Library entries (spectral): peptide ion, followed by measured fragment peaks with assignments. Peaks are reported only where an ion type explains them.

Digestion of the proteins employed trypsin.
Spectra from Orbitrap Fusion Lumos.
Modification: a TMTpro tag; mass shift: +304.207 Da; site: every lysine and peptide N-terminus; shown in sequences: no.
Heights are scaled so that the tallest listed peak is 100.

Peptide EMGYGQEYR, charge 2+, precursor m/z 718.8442
> (136.076 19) imm Y
> (175.119 29) y1
> (305.214 10) intact tag
> (321.155 20) y2-NH3
> (338.182 100) y2
> (434.255 19) b1
> (467.225 11) y3
> (565.300 18) b2
> (622.317 19) b3
> (652.307 15) y5
> (709.838 10) p-H2O++
> (757.389 10) a4
> (785.378 38) b4
> (842.407 15) b5
> (872.390 12) y7
> (970.464 23) b6
> (986.400 9) y8-NH3
> (1003.427 74) y8
> (1071.513 12) a7
> (1099.509 33) b7
Confidence: 0.99

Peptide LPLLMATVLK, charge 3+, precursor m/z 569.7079
> (203.084 3) internal-MA
> (217.136 3) internal-LM-CO
> (245.131 2) internal-LM
> (286.121 19) internal-MAT-H2O
> (304.131 2) internal-MAT
> (305.214 3) intact tag
> (390.304 5) a1
> (418.298 38) b1
> (451.320 52) y1
> (564.404 76) y2
> (600.440 5) a3
> (628.435 74) b3
> (663.471 12) y3
> (713.524 4) a4
> (741.519 100) b4
> (764.514 8) y4
> (817.551 3) y5-H2O
> (835.558 4) y5
> (872.562 7) b5
> (943.595 3) b6
> (948.589 2) y6-H2O
> (1026.636 9) b7-H2O
Confidence: 0.99

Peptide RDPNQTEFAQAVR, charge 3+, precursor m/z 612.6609
> (175.119 72) y1
> (200.103 9) internal-AQ
> (212.103 10) internal-PN
> (257.161 16) y2-NH3
> (274.187 12) y2
> (288.675 89) b2++
> (328.198 8) y3-NH3
> (345.225 20) y3
> (385.710 7) b4-NH3++
> (394.223 12) b4++
> (458.252 15) b5++
> (473.284 17) y4
> (544.320 34) y5
> (559.316 66) b2-NH3
> (573.297 50) b7++
> (576.343 13) b2
> (646.833 51) b8++
> (682.349 55) b9++
> (691.388 69) y6
> (746.379 66) b10++
> (770.410 19) b4-NH3
> (781.897 29) b11++
> (782.400 32) b11++ M+1
> (820.430 47) y7
> (921.476 47) y8
> (1032.508 14) y9-NH3
> (1049.539 17) y9
> (1146.554 7) y10-NH3
> (1147.554 7) y10-NH3 M+1
> (1163.579 6) y10
> (1243.617 6) y11-NH3
> (1260.631 100) y11
> (1375.655 14) y12
Confidence: 0.99

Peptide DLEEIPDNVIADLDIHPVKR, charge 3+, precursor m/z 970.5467
> (327.129 31) internal-PDN
> (420.242 32) b1
> (426.198 21) internal-PDNV
> (470.805 21) y5++
> (527.345 34) y6++
> (533.322 13) b2
> (641.399 26) y8++
> (662.367 23) b3
> (763.416 10) a4
> (786.513 14) y4-NH3
> (791.408 67) b4
> (803.543 38) y4
> (904.496 100) b5
> (940.600 31) y5
> (1003.570 35) y15++
> (1053.680 13) y6
> (1180.652 13) y18-NH3++
> (1467.859 23) y10
> (1580.942 16) y11
> (2006.126 20) y15
Confidence: 0.99